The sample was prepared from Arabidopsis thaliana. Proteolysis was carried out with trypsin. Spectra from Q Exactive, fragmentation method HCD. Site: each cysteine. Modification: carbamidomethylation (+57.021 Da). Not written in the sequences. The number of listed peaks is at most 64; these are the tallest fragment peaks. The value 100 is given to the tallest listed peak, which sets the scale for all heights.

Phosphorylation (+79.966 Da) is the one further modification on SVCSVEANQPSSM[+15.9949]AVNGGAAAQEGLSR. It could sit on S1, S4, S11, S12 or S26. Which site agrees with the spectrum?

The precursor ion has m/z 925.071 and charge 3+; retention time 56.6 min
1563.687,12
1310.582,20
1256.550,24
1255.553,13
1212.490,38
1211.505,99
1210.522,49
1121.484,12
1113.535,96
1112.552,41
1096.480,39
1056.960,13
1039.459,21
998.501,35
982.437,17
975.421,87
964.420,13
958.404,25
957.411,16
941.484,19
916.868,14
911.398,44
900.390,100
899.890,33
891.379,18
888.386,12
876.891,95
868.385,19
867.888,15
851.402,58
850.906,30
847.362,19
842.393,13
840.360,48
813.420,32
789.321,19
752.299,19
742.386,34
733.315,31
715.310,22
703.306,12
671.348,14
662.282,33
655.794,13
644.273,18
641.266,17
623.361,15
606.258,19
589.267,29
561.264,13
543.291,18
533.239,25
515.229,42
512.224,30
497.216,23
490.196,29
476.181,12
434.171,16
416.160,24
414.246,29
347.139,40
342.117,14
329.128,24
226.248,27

Putting the modification on S26 matches y7 at 840.360, y8 at 911.398 and y12 at 1210.522; putting it on S12 does not. Putting the modification on S26 matches y7 at 840.360, y8 at 911.398 and y12 at 1210.522; putting it on S11 does not. The ions y7 at 840.360, b9 at 975.421 and y12 at 1210.522 fit S26 and not S4. Assigned site S26: SVCSVEANQPSSM[+15.9949]AVNGGAAAQEGLS[+79.9663]R.

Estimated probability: 99%
Ions assigned: b3-H2O 329.128, y2 342.117, b3 347.139, y4-H3PO4 414.246, b4-H2O 416.160, b4 434.171, int. CSVE 476.181, int. PSSM[+15.9949]A 490.196, y4 512.224, b5-H2O 515.229, b5 533.239, y5-H3PO4 543.291, int. PSSM[+15.9949]AV 589.267, y5 641.266, b6-H2O 644.273, b6 662.282, y6-H3PO4 671.348, b7-H2O 715.310, b7 733.315, y7-H3PO4 742.386, y6-NH3 752.299, y8-H3PO4 813.420, y7 840.360, b8 847.362, y18-H3PO4²⁺ 850.906, y18-H3PO4²⁺ isotope 851.402, y18-NH3²⁺ 891.379, y18²⁺ 899.890, y8 911.398, y10-H3PO4 941.484, b9-H2O 957.411, y9-H2O 964.420, b9 975.421, y9 982.437, y11-H3PO4 998.501, y10 1039.459, y11 1096.480, y12-H3PO4 1112.552, y12 1210.522, b15 1563.687